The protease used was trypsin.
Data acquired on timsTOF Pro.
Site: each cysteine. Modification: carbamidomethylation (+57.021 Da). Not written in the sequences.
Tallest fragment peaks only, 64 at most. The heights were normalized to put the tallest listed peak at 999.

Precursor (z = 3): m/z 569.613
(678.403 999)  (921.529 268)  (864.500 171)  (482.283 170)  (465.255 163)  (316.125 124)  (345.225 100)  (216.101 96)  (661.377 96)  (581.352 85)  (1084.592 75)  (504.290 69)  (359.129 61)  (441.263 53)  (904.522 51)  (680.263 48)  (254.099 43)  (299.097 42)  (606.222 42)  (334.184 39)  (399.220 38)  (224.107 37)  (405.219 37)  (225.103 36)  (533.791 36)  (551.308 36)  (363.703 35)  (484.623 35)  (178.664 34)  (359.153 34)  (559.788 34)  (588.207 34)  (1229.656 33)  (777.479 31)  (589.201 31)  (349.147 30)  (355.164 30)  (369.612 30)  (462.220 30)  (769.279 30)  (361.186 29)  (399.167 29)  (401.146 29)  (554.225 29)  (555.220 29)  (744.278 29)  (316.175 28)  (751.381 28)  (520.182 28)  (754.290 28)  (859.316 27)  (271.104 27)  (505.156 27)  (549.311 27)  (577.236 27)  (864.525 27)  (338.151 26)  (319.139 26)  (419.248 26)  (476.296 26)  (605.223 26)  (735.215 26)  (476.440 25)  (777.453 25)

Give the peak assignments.
316.125 (b2) | 345.225 (y3) | 465.255 (y4-NH3) | 482.283 (y4) | 504.290 (internal-PVHAV) | 533.791 (y10-H2O^2) | 581.352 (y5) | 661.377 (y6-NH3) | 678.403 (y6) | 777.479 (y7) | 864.500 (y8) | 921.529 (y9) | 1084.592 (y10)

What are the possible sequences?
WEYGSYGSVPVHAVR - confident

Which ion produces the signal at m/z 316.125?
m/z 316.125 is due to b2, that is, the first 2 residues (WE), charge 1+.

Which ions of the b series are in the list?
b2.

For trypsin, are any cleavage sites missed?
None.